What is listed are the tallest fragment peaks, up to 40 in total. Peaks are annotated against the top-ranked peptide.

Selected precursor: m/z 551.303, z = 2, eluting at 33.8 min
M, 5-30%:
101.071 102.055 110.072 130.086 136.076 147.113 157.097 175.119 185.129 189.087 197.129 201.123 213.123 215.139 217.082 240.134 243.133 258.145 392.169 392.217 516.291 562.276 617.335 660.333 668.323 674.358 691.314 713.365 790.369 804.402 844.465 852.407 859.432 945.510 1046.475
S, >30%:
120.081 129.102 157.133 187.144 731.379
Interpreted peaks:
mz,ion
175.12,y1 +R
516.29,y5
617.34,y6 +T
674.36,y7 +G
731.38,y8 +G
844.47,y9 +I
945.51,y10 +T
157.10,b2 +GV
258.15,b3 +T
713.37,y8-H2O
240.13,b3-H2O
129.10,a2
187.14,int(TI-CO)
197.13,int(TI-H2O)
201.12,int(VT)
215.14,int(TI)
Hits:
  GVTIGGTGGNIR (0.99)
Chemical formula: C45H80N16O16 | Calculated mass: 1100.5938 Da | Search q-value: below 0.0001 | Protein: Protein bunched, class 2/F/G isoform (bun, Q24523) | Location: 35-46 | Measured neutral mass: 1100.591 Da

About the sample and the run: Species: Drosophila melanogaster. Cleaved with trypsin. Data were collected with HCD fragmentation on Q Exactive.